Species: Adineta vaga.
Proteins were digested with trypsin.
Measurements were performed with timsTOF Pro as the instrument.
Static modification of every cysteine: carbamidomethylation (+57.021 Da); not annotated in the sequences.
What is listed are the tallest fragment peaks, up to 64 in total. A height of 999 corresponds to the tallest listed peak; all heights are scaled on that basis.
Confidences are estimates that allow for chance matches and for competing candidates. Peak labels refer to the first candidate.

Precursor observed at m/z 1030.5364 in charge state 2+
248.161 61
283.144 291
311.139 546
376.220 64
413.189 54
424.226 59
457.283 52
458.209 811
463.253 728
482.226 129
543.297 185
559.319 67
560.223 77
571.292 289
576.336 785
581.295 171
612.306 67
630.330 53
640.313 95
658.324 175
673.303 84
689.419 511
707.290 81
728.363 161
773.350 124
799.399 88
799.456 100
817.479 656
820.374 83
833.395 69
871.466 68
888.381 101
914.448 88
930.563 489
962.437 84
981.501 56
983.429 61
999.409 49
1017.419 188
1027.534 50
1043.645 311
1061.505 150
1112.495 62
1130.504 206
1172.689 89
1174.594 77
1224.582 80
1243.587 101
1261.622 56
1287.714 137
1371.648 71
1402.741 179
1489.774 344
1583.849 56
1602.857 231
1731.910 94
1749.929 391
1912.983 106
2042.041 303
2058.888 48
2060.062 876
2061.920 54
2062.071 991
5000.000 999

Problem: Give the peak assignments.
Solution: 248.161 [y2 +TK] | 376.220 [y3 +Q] | 463.253 [y4 +S] | 576.336 [y5 +L] | 689.419 [y6 +I] | 817.479 [y7 +Q] | 930.563 [y8 +L] | 1043.645 [y9 +L] | 1172.689 [y10 +E] | 1287.714 [y11 +D] | 1402.741 [y12 +D] | 1489.774 [y13 +S] | 1602.857 [y14 +L] | 1749.929 [y15 +F] | 1912.983 [y16 +Y] | 311.139 [b2 +FY] | 458.209 [b3 +F] | 571.292 [b4 +L] | 658.324 [b5 +S] | 773.350 [b6 +D] | 888.381 [b7 +D] | 1017.419 [b8 +E] | 1130.504 [b9 +L] | 1243.587 [b10 +L] | 1371.648 [b11 +Q] | 1731.910 [y15-H2O] | 640.313 [b5-H2O] | 999.409 [b8-H2O] | 1112.495 [b9-H2O] | 283.144 [a2] | 543.297 [a4] | 630.330 [a5] | 2060.062 [p] | 424.226 [internal-YFL]

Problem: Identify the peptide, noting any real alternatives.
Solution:
1. FYFLSDDELLQILSQTK (0.99)

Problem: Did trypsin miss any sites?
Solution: Zero missed sites.

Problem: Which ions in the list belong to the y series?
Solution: y2, y3, y4, y5, y6, y7, y8, y9, y10, y11, y12, y13, y14, y15 and y16.

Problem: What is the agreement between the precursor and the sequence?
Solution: From the calculated m/z, 1030.5330, an error of +3.3 ppm follows.